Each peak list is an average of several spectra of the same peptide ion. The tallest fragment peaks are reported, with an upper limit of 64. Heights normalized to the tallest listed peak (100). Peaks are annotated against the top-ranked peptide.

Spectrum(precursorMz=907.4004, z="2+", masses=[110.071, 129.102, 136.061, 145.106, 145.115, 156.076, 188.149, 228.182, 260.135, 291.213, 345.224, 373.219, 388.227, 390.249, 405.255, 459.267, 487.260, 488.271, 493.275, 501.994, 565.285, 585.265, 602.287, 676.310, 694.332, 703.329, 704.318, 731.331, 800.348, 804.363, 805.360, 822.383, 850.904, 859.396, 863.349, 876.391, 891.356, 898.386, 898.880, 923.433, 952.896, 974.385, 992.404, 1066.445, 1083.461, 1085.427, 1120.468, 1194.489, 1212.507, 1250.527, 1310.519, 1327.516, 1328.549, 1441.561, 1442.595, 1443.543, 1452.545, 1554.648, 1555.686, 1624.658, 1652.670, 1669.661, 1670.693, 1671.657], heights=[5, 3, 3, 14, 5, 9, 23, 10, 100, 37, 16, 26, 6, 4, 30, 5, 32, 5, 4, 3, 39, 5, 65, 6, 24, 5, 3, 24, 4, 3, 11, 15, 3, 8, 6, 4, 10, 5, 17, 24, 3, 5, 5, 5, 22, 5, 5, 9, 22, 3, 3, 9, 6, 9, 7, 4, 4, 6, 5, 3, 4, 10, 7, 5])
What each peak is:
| m/z | ion |
|---|---|
| 260.135 | b1+ |
| 602.287 | b4+ |
| 565.285 | y3+ |
| 291.213 | y1+ |
| 487.260 | b3+ |
| 405.255 | y2+ |
| 373.219 | b2+ |
| 731.331 | b5+ |
| 694.332 | y4+ |
| 923.433 | y6+ |
| 1083.461 | y7+ |
| 1212.507 | y8+ |
| 898.880 | precursor-NH3++ |
| 345.224 | a2+ |
| 822.383 | y5+ |
| 145.106 | intact tag |
| 805.360 | y5-NH3+ |
| 891.356 | b6+ |
| 1194.489 | y8-H2O+ |
| 1327.516 | y9+ |
| 1441.561 | y10+ |
| 388.227 | y2-NH3+ |
| 1554.648 | y11+ |
| 676.310 | y4-H2O+ |
| 459.267 | a3+ |
| 1120.468 | b8+ |
| 1066.445 | y7-NH3+ |
| 898.386 | precursor-H2O++ |
| 703.329 | a5+ |
| 585.265 | b4-NH3+ |
| 992.404 | b7+ |
| 974.385 | b7-H2O+ |
| 488.271 | b3+ iso1 |
| 1310.519 | y9-NH3+ |
Match: (+144.10)-DINDEC(+57.02)TQEC(+57.02)NK(+144.10)
Certainty: confident, 99%
PTMs: an iTRAQ 4-plex tag on the N-terminus, carbamidomethylation on C6, carbamidomethylation on C10 and an iTRAQ 4-plex tag on K12
Molecular formula: C65[13C]6H116N20[15N]2O29S2
Monoisotopic mass: 1812.7862 Da
Share of listed intensity explained: 79%
Bond coverage: 11 of 11
Residues whose order the peaks leave open: none

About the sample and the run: Sampled organism(s): Plasmodium falciparum. Tandem mass spectra were obtained by HCD.